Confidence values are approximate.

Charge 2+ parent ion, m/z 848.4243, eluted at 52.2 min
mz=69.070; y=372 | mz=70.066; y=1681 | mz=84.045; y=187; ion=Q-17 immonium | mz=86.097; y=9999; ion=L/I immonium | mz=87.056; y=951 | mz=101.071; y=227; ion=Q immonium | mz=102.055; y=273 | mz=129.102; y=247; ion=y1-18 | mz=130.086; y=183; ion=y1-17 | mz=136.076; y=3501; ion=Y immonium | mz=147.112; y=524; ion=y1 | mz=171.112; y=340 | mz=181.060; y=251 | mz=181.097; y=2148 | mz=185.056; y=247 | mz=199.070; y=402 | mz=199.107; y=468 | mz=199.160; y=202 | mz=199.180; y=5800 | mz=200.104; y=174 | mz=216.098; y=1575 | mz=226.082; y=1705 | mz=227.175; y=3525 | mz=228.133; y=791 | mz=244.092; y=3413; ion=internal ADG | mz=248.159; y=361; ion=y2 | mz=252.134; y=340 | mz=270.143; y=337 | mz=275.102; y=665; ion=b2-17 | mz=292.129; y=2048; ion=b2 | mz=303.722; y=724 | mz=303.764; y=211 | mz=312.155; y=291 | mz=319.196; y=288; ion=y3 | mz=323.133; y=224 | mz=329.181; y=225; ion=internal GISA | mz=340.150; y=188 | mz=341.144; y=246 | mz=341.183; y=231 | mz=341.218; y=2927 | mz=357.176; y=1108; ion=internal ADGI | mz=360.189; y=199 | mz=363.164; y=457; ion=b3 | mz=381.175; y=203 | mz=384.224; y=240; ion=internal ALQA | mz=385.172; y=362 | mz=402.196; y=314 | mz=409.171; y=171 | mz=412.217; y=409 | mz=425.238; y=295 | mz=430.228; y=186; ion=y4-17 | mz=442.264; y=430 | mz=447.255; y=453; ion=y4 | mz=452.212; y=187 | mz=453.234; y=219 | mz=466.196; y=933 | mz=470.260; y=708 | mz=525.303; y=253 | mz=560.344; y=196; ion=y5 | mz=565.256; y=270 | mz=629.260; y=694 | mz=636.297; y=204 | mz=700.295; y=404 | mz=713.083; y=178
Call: YQADGISAQMALQATK
Estimated probability: 90%
Protein: Integral membrane protein (FTRO_0031460, A0A3F3H0M9)
Location: 100-115
Observed mass: 1694.834 Da
Order not fixed by the main ion series: Y1-Q2, D4-A11

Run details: organism=Fructobacillus tropaeoli. The proteins underwent trypsin digestion. Recorded with HCD fragmentation (instrument: Q Exactive HF).